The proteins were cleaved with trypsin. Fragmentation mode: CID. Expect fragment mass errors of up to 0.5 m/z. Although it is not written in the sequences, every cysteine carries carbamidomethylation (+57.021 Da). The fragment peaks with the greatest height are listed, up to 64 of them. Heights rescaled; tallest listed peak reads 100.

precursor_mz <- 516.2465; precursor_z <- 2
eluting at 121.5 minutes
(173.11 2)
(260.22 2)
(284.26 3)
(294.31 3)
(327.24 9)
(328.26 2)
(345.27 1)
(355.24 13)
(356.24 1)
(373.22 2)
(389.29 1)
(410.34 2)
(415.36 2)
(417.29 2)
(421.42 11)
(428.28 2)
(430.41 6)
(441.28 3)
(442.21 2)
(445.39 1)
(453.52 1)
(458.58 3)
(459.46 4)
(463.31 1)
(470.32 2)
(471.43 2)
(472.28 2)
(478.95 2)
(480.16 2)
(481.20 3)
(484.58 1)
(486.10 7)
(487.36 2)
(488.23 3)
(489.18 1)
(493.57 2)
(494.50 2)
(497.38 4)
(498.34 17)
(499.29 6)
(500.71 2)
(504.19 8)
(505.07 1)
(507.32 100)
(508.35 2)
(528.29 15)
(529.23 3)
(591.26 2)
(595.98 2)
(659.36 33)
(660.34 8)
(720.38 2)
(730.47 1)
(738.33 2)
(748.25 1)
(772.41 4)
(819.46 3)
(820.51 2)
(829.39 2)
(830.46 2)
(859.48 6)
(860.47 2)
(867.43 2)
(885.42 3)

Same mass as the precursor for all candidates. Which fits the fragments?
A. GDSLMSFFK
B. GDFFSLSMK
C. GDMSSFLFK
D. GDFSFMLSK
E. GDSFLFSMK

Choose A, GDSLMSFFK.

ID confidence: 0.99
Peak annotations: 294.31 is y2 | 355.24 is b4-H2O | 356.24 is b4-H2O 13C | 373.22 is b4 | 421.42 is y7-H2O(2+) | 430.41 is y7(2+) | 441.28 is y3 | 504.19 is b5 | 505.07 is b5 13C | 507.32 is prec-H2O(2+) | 528.29 is y4 | 529.23 is y4 13C | 659.36 is y5 | 660.34 is y5 13C | 772.41 is y6 | 859.48 is y7 | 860.47 is y7 13C | 867.43 is b8-H2O | 885.42 is b8